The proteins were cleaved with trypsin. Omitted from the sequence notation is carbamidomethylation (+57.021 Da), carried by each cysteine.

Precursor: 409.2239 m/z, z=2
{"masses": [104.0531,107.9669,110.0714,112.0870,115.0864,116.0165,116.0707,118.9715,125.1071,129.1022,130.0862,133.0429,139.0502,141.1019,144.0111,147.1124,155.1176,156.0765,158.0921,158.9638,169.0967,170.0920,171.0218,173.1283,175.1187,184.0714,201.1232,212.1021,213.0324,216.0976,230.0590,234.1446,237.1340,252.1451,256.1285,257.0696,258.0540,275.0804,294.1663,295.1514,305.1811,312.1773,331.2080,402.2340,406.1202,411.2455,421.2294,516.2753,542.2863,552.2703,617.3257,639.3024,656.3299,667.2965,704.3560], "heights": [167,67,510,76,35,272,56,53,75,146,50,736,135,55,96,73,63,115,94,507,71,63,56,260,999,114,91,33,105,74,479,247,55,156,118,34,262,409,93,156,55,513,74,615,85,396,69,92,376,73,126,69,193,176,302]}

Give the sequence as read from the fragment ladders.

Precursor at m/z 409.2239 and 2+, hence neutral mass 816.433 Da.

We read the y series from the C-terminus, starting from water plus a proton (19.018):
y1 147.1124: +128.0946 = K
y2 234.1446: +87.0322 = S
y3 305.1811: +71.0365 = A
y4 402.2340: +97.0529 = P
y5 516.2753: +114.0413 = N
y6 617.3257: +101.0504 = T
y7 704.3560: +87.0303 = S
What remains between the final y ion and the whole peptide (MH+)? 113.08 = L/I

The match is LSTNPASK (calculated mass 816.434 Da). Note that the steps do not separate L from I.

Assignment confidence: 99%
Ion assignments: y1 (147.11), y2 (234.14), y3 (305.18), y4 (402.23), y5 (516.28), y6 (617.33), y7 (704.36), b2 (201.12), y1-H2O (129.10), y1-NH3 (130.09), a2 (173.13)